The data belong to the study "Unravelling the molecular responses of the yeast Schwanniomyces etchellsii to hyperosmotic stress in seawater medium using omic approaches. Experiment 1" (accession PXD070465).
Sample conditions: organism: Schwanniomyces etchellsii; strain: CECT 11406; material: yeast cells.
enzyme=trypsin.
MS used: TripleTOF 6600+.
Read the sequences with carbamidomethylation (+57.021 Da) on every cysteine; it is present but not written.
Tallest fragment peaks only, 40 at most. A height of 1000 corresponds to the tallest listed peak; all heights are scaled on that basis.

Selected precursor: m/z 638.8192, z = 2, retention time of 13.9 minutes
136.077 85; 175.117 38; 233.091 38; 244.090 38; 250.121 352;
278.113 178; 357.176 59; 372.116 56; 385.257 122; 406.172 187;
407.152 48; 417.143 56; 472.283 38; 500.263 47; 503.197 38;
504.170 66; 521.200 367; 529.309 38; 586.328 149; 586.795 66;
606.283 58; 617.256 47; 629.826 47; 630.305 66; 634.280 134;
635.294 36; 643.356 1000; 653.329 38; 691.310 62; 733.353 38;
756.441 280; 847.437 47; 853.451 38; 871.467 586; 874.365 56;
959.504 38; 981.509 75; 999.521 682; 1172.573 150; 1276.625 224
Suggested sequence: NYQDIGGGSPIR [almost certain]
Mods: none | Matched intensity: 88% | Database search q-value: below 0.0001 | Residues the ladder does not order: N1-Y2, P10-I11
Matched peaks: y7 at 643.356, y10 at 999.521, y9 at 871.467, b4 at 521.200, a2 at 250.121, y8 at 756.441, precursor at 1276.625, b3 at 406.172, b2 at 278.113, y6 at 586.328, b5 at 634.280, y3 at 385.257, imm. Y at 136.077, y10-18 at 981.509, b4-17 at 504.170, precursor-17^2 at 630.305, b6 at 691.310, int. QDI at 357.176, b9-18 at 874.365, y10^2 at 500.263, b5-17 at 617.256, y1 at 175.117, int. QD at 244.090, y4 at 472.283, b4-18 at 503.197, y5 at 529.309, y9-18 at 853.451